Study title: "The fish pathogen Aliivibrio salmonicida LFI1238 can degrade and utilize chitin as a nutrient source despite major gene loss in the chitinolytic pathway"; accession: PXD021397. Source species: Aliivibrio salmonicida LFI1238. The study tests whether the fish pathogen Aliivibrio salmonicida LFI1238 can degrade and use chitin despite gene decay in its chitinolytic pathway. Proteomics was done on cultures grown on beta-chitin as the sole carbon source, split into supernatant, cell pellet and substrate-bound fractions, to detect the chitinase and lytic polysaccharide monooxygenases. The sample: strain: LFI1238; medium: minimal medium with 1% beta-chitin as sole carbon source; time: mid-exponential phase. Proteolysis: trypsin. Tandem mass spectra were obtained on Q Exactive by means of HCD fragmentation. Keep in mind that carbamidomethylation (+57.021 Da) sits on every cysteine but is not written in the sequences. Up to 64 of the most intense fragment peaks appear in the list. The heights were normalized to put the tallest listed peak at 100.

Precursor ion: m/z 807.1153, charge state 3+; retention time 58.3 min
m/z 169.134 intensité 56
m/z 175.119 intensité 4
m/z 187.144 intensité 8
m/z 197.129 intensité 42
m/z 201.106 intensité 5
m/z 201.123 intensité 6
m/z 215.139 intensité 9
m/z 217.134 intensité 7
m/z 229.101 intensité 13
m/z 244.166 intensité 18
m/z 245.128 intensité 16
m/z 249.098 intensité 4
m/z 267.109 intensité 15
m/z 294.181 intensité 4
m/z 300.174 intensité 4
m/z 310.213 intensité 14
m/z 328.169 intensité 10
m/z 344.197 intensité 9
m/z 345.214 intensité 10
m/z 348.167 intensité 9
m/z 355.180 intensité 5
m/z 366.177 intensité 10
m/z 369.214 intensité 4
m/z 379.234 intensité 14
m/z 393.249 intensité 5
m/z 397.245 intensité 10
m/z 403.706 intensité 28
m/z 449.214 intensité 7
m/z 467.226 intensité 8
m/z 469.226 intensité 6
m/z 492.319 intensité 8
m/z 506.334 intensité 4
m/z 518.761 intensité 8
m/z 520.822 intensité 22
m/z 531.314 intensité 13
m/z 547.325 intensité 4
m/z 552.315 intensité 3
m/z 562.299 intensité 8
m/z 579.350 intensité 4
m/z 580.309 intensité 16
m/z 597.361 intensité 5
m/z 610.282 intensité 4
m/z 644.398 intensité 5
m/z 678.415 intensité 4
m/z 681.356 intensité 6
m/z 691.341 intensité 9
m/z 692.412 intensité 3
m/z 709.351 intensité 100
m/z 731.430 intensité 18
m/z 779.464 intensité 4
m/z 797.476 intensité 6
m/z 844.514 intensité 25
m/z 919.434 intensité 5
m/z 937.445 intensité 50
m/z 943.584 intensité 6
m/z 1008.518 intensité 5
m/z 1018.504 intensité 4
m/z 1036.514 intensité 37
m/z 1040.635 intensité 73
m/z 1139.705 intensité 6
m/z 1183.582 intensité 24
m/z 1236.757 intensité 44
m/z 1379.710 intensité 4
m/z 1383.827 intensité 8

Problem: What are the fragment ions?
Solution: [(244.166, "y2 +PK"), (345.214, "y3 +T"), (531.314, "y5 +SV"), (644.398, "y6 +I"), (731.430, "y7 +S"), (844.514, "y8 +I"), (943.584, "y9 +V"), (1040.635, "y10 +P"), (520.822, "y10²⁺"), (1139.705, "y11 +V"), (1236.757, "y12 +P"), (1383.827, "y13 +F"), (692.412, "y13²⁺"), (267.109, "b2 +HE"), (366.177, "b3 +V"), (467.226, "b4 +T"), (580.309, "b5 +L"), (709.351, "b6 +E"), (355.180, "b6²⁺"), (403.706, "b7²⁺ +P"), (937.445, "b8 +M"), (469.226, "b8²⁺"), (1036.514, "b9 +V"), (518.761, "b9²⁺"), (1183.582, "b10 +F"), (1379.710, "b12 +PV"), (249.098, "b2-H2O"), (348.167, "b3-H2O"), (449.214, "b4-H2O"), (562.299, "b5-H2O"), (691.341, "b6-H2O"), (919.434, "b8-H2O"), (1018.504, "b9-H2O"), (681.356, "b12-H2O²⁺"), (552.315, "a5"), (1008.518, "a9"), (169.134, "PV-CO internal"), (187.144, "TL-CO internal"), (197.129, "PV internal"), (201.106, "PM-CO internal"), (201.123, "VT internal"), (215.139, "TL internal"), (217.134, "FP-CO internal"), (229.101, "PM internal"), (245.128, "FP internal"), (294.181, "PVP internal"), (310.213, "PVI internal"), (328.169, "PMV internal"), (344.197, "VFP internal"), (393.249, "PVPV internal"), (397.245, "PVIS internal"), (506.334, "PVPVI internal"), (597.361, "PVISIS internal")]

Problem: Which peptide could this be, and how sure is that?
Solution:
  HEVTLEPMVFPVPVISISVTPK | 0.99